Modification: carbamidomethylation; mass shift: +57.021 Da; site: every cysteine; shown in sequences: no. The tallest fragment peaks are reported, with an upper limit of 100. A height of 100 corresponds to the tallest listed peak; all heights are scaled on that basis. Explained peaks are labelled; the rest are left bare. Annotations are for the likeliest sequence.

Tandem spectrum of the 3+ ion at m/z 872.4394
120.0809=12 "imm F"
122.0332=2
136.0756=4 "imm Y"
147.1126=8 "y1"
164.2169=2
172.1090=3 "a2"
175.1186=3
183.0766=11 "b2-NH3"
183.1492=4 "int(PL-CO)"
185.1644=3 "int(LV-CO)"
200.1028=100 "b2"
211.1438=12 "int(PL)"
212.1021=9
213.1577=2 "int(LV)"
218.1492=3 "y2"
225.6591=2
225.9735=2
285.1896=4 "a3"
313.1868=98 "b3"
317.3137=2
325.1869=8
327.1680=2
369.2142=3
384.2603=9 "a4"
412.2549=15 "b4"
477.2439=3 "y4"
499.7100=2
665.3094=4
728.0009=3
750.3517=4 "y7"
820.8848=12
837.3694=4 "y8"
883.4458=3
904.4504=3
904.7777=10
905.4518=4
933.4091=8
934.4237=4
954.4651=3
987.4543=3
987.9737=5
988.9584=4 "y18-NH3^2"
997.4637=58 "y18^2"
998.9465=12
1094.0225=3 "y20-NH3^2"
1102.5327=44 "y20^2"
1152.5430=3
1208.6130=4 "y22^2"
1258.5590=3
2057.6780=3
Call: AQLVPLPPSTYVEFTISGTDCVAK with a sodium ion in place of a proton (+21.982 Da); the site is not settled, probability 0.40
Neutral mass: 2614.296 Da

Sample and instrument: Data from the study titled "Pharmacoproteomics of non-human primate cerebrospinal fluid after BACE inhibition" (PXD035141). The sample under study is from Macaca mulatta. Recorded for this sample: material: cerebrospinal fluid. The peptides come from proteins digested with trypsin. Fragmentation: HCD; instrument: Q Exactive.